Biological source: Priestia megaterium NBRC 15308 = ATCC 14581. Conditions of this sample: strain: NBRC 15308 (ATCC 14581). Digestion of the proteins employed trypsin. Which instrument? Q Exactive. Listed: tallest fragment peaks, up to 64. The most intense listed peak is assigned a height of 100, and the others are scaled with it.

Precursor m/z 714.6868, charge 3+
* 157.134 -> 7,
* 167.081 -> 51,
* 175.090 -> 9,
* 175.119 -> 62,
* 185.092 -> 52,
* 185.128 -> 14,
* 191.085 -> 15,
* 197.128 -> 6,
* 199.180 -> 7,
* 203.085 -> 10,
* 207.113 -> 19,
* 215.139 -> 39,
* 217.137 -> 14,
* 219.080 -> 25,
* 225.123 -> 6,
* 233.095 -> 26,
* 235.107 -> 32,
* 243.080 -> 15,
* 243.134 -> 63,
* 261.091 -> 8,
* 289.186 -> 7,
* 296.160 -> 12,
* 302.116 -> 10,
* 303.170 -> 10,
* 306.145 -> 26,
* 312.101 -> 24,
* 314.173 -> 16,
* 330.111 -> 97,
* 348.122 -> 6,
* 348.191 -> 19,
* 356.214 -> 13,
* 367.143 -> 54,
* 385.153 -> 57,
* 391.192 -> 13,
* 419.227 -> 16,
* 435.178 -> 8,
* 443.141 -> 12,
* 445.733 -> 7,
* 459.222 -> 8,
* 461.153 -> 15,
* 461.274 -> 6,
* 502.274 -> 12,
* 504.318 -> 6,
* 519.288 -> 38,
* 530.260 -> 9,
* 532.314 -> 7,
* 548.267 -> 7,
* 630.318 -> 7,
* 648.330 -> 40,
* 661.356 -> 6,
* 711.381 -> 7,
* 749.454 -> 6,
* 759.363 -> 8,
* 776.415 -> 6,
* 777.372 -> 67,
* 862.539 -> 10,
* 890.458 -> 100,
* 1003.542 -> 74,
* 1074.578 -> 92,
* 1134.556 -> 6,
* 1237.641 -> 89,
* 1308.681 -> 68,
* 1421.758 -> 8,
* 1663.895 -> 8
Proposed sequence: EMSMIEIAYALLEEKTDR - 99%
Elemental formula: C92H152N22O32S2
Calculated mass: 2141.0384 Da
Bond coverage: 14 of 17
Protein: Probable DNA-directed RNA polymerase subunit delta (rpoE, A0A0B6AMA4)
Location: 13-30
Taxon: Priestia megaterium
Observed mass: 2141.039 Da
Annotation:
157.134,internal IA-CO
175.119,y(1)
185.128,internal IA
191.085,internal MS-CO
207.113,internal AY-CO
215.139,internal IE-CO
219.080,internal MS
225.123,internal IE-H2O
233.095,a(2)
235.107,internal AY
243.080,b(2)-H2O
243.134,internal IE
261.091,b(2)
296.160,internal EIA-H2O
306.145,internal AYA
314.173,internal EIA
330.111,b(3)-H2O
348.122,b(3)
348.191,internal IAY
391.192,y(3)
419.227,internal IAYA
445.733,y(7)(2+)
461.153,b(4)-H2O
461.274,internal YALL
502.274,y(8)(2+)
519.288,y(4)
630.318,y(5)-H2O
648.330,y(5)
711.381,y(12)(2+)
759.363,y(6)-H2O
777.372,y(6)
890.458,y(7)
1003.542,y(8)
1074.578,y(9)
1237.641,y(10)
1308.681,y(11)
1421.758,y(12)
1663.895,y(14)